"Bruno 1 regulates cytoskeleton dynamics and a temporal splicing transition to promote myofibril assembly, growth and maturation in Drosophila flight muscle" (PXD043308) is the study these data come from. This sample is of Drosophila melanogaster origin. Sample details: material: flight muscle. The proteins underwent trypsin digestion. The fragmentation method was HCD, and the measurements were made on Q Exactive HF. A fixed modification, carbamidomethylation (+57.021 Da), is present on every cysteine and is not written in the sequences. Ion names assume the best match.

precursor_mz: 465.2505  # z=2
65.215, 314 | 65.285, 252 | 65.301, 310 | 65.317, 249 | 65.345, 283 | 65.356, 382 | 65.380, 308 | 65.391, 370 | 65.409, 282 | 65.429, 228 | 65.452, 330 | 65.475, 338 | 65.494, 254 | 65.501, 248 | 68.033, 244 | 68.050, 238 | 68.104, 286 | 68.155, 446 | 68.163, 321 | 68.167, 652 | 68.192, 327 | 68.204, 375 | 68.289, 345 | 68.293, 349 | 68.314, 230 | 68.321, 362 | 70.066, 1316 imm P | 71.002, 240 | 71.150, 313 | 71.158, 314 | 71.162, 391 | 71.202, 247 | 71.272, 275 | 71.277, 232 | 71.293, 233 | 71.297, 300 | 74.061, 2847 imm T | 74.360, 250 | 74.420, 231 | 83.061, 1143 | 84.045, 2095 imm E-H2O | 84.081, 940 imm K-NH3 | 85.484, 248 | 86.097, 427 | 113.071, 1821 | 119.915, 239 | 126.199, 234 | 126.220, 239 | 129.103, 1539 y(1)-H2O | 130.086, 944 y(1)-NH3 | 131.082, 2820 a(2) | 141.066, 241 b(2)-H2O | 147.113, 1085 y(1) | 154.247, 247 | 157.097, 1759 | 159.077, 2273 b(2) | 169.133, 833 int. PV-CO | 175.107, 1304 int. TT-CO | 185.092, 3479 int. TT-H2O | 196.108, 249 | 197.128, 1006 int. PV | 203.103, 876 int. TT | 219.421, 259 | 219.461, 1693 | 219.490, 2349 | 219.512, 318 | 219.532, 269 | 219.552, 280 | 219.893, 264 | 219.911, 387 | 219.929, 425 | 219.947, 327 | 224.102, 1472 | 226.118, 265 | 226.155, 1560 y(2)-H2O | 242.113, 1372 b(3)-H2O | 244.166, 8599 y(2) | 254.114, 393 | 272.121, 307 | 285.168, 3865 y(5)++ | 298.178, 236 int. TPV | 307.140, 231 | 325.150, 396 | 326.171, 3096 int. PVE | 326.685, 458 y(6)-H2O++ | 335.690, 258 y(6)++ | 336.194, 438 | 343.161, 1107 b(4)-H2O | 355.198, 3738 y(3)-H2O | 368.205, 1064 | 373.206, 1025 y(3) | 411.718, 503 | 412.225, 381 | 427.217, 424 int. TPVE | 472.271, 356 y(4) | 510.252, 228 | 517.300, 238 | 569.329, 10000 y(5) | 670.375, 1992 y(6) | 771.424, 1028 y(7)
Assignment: ASTTPVEPK
Probability: 0.99
Mods: none
Chemical formula: C40H68N10O15
Monoisotopic mass: 928.4866 Da
Cleavages seen: 7 of 8
Peptide ends: one end was not made by the enzyme